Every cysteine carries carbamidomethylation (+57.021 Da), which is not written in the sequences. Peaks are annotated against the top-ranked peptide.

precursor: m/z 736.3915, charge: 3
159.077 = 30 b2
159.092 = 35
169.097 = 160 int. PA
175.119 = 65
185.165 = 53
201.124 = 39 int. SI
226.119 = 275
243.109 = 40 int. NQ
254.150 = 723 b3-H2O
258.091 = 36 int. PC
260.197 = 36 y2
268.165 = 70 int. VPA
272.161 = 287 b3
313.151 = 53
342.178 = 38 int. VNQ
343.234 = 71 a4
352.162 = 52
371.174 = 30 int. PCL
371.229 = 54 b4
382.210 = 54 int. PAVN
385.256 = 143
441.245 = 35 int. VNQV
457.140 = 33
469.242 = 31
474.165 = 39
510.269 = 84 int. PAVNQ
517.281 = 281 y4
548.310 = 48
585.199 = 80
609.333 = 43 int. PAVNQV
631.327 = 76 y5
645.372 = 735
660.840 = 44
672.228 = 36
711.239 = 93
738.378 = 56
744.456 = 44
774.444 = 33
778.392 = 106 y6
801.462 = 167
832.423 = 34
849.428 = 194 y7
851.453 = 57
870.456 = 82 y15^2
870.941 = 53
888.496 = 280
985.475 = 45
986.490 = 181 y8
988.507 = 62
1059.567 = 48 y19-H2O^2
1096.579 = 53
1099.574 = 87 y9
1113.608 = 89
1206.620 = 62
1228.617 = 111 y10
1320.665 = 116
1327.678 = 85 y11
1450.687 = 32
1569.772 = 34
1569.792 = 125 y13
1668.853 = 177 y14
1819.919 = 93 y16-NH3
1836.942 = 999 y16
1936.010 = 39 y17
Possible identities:
- ASIVPAVNQVELHAFNPCLK | near certain
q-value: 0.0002

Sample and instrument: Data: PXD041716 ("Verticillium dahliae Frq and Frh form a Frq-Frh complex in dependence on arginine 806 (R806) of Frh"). The sample was obtained from Verticillium dahliae JR2. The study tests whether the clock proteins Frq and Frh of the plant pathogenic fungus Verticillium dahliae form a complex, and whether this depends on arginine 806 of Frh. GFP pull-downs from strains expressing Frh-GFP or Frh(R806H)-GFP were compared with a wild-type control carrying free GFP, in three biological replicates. Conditions of this sample: strain: JR2; material: mycelium; medium: simulated xylem medium; time: 2 days; extract: GFP pull-down eluate. The peptides come from proteins digested with trypsin. Instrument | Q Exactive HF. Fragment m/z values are singly charged equivalents where a charge could be assigned, and as recorded otherwise.